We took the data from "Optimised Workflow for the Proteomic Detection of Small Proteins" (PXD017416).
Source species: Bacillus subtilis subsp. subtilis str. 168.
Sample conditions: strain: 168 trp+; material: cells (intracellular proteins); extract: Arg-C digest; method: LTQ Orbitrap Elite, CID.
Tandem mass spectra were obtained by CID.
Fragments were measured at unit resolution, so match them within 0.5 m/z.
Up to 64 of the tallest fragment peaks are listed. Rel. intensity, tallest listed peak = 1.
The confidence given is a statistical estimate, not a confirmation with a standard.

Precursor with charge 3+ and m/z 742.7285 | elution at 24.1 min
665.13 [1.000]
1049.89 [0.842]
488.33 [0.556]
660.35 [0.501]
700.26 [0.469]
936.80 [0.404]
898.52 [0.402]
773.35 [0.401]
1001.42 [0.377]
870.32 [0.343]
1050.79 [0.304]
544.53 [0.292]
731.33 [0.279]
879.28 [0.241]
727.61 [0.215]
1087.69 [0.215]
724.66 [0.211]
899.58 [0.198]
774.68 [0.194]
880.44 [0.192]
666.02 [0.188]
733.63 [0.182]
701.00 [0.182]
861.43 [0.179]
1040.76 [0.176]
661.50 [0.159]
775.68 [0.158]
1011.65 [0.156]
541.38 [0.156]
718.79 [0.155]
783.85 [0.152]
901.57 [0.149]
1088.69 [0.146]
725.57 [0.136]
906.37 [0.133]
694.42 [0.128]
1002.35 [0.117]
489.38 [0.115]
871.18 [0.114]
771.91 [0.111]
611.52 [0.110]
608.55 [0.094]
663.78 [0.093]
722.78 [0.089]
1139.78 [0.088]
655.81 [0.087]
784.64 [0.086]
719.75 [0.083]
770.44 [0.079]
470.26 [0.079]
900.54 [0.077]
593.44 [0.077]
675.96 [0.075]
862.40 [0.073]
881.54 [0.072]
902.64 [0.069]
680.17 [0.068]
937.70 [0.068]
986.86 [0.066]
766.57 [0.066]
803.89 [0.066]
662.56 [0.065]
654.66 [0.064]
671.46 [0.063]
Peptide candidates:
1. KPEDTIVDIKGEKIGDGQQR [0.99]
Modifications: none | Formula: C94H160N28O34 | Error: -0.7 ppm | Taxon: Bacillus subtilis | Measured neutral mass: 2225.164 Da | Order not fixed by the main ion series: T5-I6, G11-E12, G15-D16, G17-R20
Matched peaks:
* 488.33 = y4
* 489.38 = y4 13C
* 544.53 = y10^2
* 608.55 = y11^2
* 660.35 = y6
* 661.50 = y6 13C
* 665.13 = y12^2
* 700.26 = y19^3
* 722.78 = y13^2
* 727.61 = b13^2
* 771.91 = y14^2
* 773.35 = y7
* 870.32 = b16^2
* 879.28 = y16^2
* 898.52 = b8 or b17^2
* 901.57 = y8
* 902.64 = y8 13C
* 936.80 = y17^2
* 1001.42 = y18^2
* 1011.65 = b9
* 1049.89 = y19^2
* 1087.69 = y10
* 1088.69 = y10 13C
* 1139.78 = b10